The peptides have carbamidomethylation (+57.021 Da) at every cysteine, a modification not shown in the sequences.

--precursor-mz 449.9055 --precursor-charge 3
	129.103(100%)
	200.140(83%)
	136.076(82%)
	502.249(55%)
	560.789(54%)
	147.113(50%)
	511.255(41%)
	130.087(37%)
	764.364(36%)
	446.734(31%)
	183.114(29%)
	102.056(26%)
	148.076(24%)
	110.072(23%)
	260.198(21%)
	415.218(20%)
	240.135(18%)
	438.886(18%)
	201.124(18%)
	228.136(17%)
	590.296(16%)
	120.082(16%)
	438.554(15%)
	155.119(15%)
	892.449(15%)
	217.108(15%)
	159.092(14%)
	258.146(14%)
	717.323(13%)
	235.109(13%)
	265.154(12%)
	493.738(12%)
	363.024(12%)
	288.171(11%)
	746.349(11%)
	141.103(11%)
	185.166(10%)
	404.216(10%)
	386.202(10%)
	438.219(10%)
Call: NLVEKTNCELK 99%
PTMs: only the fixed ones; Chemical formula: C56H98N16O20S; Bonds covered: 6 of 10; Organism: Homo sapiens; Measured neutral mass: 1346.695 Da
Ions assigned: 129.103 -> y1-H2O; 200.140 -> a2; 502.249 -> y8-H2O^2; 560.789 -> y9^2; 147.113 -> y1; 511.255 -> y8^2; 130.087 -> y1-NH3; 764.364 -> y6; 446.734 -> y7^2; 102.056 -> Imm-E; 260.198 -> y2; 240.135 -> EK-H2O internal; 228.136 -> b2; 258.146 -> EK internal; 746.349 -> y6-H2O; 438.219 -> y7-NH3^2

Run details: Sample organism: Homo sapiens. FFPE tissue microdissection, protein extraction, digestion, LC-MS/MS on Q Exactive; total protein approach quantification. Conditions of this sample: material: colorectal tissue, microdissected cells (FFPE); clinical group: adenoma. For digestion, trypsin was used. Fragmentation used: HCD.